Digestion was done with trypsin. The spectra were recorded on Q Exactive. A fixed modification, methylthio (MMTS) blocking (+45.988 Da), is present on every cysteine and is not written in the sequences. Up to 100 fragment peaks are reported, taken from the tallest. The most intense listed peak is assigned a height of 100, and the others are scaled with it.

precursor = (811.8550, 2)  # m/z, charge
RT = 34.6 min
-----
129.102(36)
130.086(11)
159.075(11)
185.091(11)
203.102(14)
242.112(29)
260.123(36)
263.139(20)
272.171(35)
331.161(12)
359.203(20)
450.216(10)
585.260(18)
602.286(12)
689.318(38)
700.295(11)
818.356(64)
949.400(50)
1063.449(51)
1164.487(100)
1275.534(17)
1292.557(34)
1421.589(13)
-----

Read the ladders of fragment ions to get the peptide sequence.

Precursor m/z 811.8550, charge 2+, neutral mass 1621.695 Da.

The y ladder begins at 19.018 (water plus a proton) and is read from the C-terminus:
y2 272.171: +253.153 = a gap that could be P + R
y3 359.203: +87.032 = S
y5 602.286: +243.083 = a gap that could be D + Q, or E + N, or G + W
y6 689.318: +87.032 = S
y7 818.356: +129.038 = E
y8 949.400: +131.044 = M
y9 1063.449: +114.049 = N
y10 1164.487: +101.038 = T
y11 1292.557: +128.070 = Q
From the last y ion to the whole peptide (MH+): 330.15 = residues not identified by this step

For the b series, read from the N-terminus and start from a proton (1.007):
b2 203.102: +202.095 = a gap that could be A + M, or T + T
b3 260.123: +57.021 = G
b4 331.161: +71.038 = A

Combined: <gap 202.095>GAQTNMES<gap 243.083>S<gap 253.153>. These steps give only the mass of each gap.

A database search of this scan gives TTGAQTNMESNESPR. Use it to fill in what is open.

- TT: calculated 202.095, observed 202.095
- NE: calculated 243.086, observed 243.083
- PR: calculated 253.154, observed 253.153
The whole peptide comes to 1621.700 Da, against 1621.695 measured.

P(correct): 99%
Explained peaks: 159.075 internal-TG, 185.091 b2-18, 203.102 b2, 242.112 b3-18, 260.123 b3, 272.171 y2, 331.161 b4, 359.203 y3, 585.260 y5-17, 602.286 y5, 689.318 y6, 818.356 y7, 949.400 y8, 1063.449 y9, 1164.487 y10, 1275.534 y11-17, 1292.557 y11